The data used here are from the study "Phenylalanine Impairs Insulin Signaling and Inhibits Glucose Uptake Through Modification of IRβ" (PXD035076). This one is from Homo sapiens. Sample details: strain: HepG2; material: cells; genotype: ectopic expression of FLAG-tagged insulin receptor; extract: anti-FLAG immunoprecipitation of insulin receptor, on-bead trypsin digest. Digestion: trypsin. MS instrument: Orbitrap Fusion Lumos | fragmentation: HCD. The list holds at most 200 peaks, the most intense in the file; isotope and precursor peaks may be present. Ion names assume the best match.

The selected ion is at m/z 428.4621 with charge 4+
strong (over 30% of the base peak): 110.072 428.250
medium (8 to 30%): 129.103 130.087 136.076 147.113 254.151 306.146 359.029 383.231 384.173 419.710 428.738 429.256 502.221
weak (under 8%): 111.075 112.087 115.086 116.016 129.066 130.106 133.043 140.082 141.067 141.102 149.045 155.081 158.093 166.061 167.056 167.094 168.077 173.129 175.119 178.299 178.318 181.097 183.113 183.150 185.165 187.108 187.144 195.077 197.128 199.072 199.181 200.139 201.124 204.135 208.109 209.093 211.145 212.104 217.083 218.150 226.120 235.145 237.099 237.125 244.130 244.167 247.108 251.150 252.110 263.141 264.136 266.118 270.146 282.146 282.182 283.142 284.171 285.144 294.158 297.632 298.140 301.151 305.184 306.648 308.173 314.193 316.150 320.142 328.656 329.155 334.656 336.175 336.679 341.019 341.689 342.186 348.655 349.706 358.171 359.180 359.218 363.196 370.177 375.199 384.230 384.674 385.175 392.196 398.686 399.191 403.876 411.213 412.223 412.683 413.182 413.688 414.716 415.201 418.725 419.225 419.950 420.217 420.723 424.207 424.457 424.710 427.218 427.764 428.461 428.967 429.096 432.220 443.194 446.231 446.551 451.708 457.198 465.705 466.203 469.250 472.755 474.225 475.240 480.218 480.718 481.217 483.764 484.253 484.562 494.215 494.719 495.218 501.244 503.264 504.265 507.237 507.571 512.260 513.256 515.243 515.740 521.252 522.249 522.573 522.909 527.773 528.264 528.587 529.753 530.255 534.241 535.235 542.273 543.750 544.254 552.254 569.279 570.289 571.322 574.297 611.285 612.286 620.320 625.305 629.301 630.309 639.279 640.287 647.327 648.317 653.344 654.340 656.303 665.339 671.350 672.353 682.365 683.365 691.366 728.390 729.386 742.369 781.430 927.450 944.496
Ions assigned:
y1+	147.113
y3+	375.199
y4+	569.279
y4++	285.144
y5+	682.365
y5++	341.689
y6+	781.430
y7+	944.496
y7++	472.755
y9+++	403.876
b3+	342.186
b4+	502.221
b5+	639.279
b5++	320.142
b6++	384.173
b7++	465.705
b8++	515.243
y1-H2O+	129.103
y1-NH3+	130.087
y2-NH3+	244.130
y3-NH3+	358.171
y4-NH3+	552.254
y5-NH3+	665.339
y8-NH3++	528.264
b7-NH3++	457.198
a3+	314.193
a4+	474.225
a5+	611.285
precursor-NH3++++	424.207
precursor++++	428.461
Imm-H	110.072
Imm-R-NH3	112.087
Imm-C(cam)	133.043
Imm-Y	136.076
Imm-H iso1	111.075
y1-H2O+ iso1	130.106
b6++ iso1	384.674
b6++ iso2	385.175
precursor-NH3++++ iso1	424.457
precursor-NH3++++ iso2	424.710
b7++ iso1	466.203
a5+ iso1	612.286
b5+ iso1	640.287
y5+ iso1	683.365
Best candidate: RQGC(+57.02)HQYVIH(+57.02)NNK - 70%
Observed mass: 1709.819 Da